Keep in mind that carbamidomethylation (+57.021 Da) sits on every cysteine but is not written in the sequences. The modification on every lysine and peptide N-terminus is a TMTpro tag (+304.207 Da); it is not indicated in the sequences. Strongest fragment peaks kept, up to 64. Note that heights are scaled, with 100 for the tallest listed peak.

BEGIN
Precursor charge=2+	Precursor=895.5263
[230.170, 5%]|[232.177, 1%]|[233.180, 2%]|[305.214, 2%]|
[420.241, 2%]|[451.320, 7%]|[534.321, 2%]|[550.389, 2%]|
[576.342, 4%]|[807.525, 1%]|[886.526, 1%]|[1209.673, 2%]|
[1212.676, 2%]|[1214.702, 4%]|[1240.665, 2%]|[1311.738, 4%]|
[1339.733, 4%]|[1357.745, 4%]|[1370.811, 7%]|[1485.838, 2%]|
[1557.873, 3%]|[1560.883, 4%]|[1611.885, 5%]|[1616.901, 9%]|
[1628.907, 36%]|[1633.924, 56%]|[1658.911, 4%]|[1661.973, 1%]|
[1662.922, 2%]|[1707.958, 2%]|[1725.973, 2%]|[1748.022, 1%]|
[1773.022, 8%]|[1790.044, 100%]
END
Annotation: [(451.320, "y1 +K"), (550.389, "y2 +V"), (807.525, "y5 +SGL"), (1214.702, "y8 +PFY"), (1370.811, "y9 +R"), (420.241, "b1 +D"), (576.342, "b2 +R"), (1240.665, "b8"), (1339.733, "b9 +V"), (1212.676, "a8"), (1311.738, "a9"), (886.526, "parent-H2O^2"), (1790.044, "parent"), (305.214, "tag ion")]
Sequence: DRPFYSGLVK
Probability: 0.90
Chemical formula: C71[13C]14H134N16[15N]4O21; Cleavages seen: 5 of 9; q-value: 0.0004; Protein: Nucleoside diphosphate kinase (LOC103059065, A0A9F2NHJ4); Organism: Python bivittatus; Order taken from the database: P3-Y5, S6-L8

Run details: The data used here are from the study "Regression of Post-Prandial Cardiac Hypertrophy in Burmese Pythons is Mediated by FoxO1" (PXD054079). This one is from Python bivittatus. The sample: material: heart ventricle tissue; mixed: pooled feeding timepoints (TMT multiplex). The proteins had been digested by trypsin. Mass spectrometer used: Q Exactive HF-X. Note that fragments of known charge are reported as if singly charged.